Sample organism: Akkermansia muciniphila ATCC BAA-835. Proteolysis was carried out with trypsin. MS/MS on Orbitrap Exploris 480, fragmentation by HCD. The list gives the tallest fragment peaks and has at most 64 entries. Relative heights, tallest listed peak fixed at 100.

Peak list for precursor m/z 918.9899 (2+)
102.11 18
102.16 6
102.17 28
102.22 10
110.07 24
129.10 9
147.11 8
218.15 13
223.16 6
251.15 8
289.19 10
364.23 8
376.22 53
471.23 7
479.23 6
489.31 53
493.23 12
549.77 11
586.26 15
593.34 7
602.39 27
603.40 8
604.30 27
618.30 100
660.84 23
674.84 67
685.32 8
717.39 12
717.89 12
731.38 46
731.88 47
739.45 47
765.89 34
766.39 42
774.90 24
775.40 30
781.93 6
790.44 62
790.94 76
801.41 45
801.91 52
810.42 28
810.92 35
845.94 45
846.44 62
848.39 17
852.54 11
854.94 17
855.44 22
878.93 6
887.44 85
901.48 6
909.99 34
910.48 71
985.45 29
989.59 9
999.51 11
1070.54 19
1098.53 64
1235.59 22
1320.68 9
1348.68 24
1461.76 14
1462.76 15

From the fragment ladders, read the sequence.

Converting the precursor at m/z 918.9899 (2+) to neutral mass gives 1835.965 Da.

From a start of water plus a proton (19.018), the y ions read from the C-terminal end:
y1 147.11: +128.09 = K
y2 218.15: +71.04 = A
y3 289.19: +71.04 = A
y4 376.22: +87.03 = S
y5 489.31: +113.09 = L/I
y6 602.39: +113.08 = L/I
y7 739.45: +137.06 = H
y8 852.54: +113.09 = L/I
y9 989.59: +137.05 = H
The gap from the last y ion to the whole peptide (MH+) is 847.38, which corresponds to a gap of unknown composition

b series, N-terminal end first, starting from the mass of a proton (1.007):
b(n) 471.23: +470.22 = a gap of unknown composition
b(n) 586.26: +115.03 = D
b(n) 685.32: +99.06 = V
b(n) 848.39: +163.07 = Y
b(n) 985.45: +137.06 = H
b(n) 1098.53: +113.08 = L/I
b(n) 1235.59: +137.06 = H
b(n) 1348.68: +113.09 = L/I
b(n) 1461.76: +113.08 = L/I

These steps get as far as <gap 470.22>DVYHLHLLSAAK, leaving the gaps open. Mass does not tell L from I, so L stands for either.

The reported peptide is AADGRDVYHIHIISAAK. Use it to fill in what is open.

AADGR weighs 470.224, for the gap of 470.22.
The peptide's calculated mass is 1835.964 Da.

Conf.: almost certain
Ions assigned: 147.11 is y1 | 218.15 is y2 | 289.19 is y3 | 376.22 is y4 | 489.31 is y5 | 602.39 is y6 | 739.45 is y7 | 852.54 is y8 | 989.59 is y9 | 790.44 is y14^2 | 471.23 is b5 | 586.26 is b6 | 685.32 is b7 | 848.39 is b8 | 985.45 is b9 | 493.23 is b9^2 | 1098.53 is b10 | 549.77 is b10^2 | 1235.59 is b11 | 618.30 is b11^2 | 1348.68 is b12 | 674.84 is b12^2 | 1461.76 is b13 | 731.38 is b13^2 | 774.90 is b14^2 | 810.42 is b15^2 | 845.94 is b16^2 | 129.10 is y1-H2O | 781.93 is y14-NH3^2 | 765.89 is b14-H2O^2 | 801.41 is b15-H2O^2 | 1070.54 is a10 | 1320.68 is a12 | 909.99 is precursor-H2O^2 | 910.48 is precursor-NH3^2 | 223.16 is HI-CO internal | 251.15 is HI internal | 364.23 is IHI internal | 110.07 is H immonium | 731.88 is b13^2 13C | 766.39 is b14-H2O^2 13C | 775.40 is b14^2 13C | 790.94 is y14^2 13C | 801.91 is b15-H2O^2 13C | 810.92 is b15^2 13C | 846.44 is b16^2 13C | 1462.76 is b13 13C